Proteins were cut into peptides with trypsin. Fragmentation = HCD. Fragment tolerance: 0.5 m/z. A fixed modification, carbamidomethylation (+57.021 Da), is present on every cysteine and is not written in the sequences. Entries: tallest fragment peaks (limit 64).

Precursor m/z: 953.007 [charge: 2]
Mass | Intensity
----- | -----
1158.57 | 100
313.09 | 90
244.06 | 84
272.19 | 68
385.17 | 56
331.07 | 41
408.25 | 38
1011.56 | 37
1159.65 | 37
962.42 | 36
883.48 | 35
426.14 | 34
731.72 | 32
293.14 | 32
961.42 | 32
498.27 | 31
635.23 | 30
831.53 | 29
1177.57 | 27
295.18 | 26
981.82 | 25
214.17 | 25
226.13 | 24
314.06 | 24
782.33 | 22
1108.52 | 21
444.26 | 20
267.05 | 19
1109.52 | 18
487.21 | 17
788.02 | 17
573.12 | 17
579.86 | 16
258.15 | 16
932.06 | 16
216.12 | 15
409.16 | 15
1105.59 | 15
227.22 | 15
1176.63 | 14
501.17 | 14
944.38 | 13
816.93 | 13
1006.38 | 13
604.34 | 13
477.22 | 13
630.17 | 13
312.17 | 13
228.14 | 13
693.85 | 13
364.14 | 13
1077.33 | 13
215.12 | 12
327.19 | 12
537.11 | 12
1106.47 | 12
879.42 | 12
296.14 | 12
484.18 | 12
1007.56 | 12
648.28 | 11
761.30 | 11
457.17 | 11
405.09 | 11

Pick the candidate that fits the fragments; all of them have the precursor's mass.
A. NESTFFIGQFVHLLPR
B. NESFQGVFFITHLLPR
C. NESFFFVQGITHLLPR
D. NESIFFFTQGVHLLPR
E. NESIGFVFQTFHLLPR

E

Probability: 99%
What each peak is:
m/z 216.12: a2
m/z 226.13: b2-H2O
m/z 244.06: b2
m/z 272.19: y2
m/z 313.09: b3-H2O
m/z 331.07: b3
m/z 385.17: y3
m/z 426.14: b4-H2O
m/z 444.26: b4
m/z 484.18: b5-NH3
m/z 498.27: y4
m/z 501.17: b5
m/z 579.86: y9++
m/z 630.17: b6-H2O
m/z 635.23: y5
m/z 648.28: b6
m/z 731.72: y12++
m/z 782.33: y6
m/z 788.02: y13++
m/z 831.53: y14++
m/z 883.48: y7
m/z 1011.56: y8
m/z 1158.57: y9
m/z 1159.65: y9 isotope